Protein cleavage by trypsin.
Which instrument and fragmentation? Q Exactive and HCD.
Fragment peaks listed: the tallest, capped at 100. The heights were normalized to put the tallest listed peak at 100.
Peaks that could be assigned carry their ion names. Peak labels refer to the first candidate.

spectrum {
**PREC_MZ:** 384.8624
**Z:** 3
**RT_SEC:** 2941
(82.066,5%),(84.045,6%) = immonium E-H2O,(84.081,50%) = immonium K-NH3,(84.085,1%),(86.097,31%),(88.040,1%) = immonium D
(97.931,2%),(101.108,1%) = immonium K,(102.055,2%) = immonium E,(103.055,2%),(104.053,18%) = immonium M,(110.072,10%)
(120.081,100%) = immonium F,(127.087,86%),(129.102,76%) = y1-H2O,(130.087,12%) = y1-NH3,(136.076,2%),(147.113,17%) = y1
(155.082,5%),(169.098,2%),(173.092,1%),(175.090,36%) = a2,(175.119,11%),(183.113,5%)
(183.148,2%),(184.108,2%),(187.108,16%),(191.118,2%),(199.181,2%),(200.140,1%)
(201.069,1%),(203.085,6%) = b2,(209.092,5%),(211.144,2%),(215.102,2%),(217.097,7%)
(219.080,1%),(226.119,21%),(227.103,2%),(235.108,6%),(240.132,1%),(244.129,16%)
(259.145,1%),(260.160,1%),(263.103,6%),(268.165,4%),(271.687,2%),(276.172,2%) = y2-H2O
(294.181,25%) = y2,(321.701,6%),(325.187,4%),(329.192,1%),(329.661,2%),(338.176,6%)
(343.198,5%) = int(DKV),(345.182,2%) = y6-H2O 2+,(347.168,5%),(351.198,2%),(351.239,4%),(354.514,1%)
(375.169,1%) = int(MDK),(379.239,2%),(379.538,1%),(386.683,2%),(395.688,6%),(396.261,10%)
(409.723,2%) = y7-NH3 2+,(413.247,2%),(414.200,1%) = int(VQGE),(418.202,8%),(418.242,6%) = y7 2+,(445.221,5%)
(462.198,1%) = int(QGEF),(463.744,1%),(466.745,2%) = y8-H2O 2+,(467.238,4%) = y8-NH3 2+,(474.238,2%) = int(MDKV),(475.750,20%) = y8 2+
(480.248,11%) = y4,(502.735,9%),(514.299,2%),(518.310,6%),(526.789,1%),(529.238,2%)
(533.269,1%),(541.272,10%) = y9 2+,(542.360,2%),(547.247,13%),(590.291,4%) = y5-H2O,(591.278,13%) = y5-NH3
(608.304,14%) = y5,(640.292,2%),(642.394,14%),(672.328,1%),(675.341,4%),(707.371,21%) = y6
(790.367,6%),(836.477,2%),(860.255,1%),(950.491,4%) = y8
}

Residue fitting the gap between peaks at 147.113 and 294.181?
The observed gap, 147.068, agrees with the residue mass of phenylalanine (F), 147.068.

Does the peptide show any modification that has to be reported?
No modifications to list.

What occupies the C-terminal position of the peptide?
The residue is lysine (K).

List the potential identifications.
AMDKVQGEFK (very high, 99%)

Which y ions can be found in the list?
y1, y2, y4, y5, y6, y7, y8 and y9.

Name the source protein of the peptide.
Tetraspanin (NEMVEDRAFT_v1g241341, A7RXD6), residues 133 to 142.

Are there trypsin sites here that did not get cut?
1 left uncut: after K4.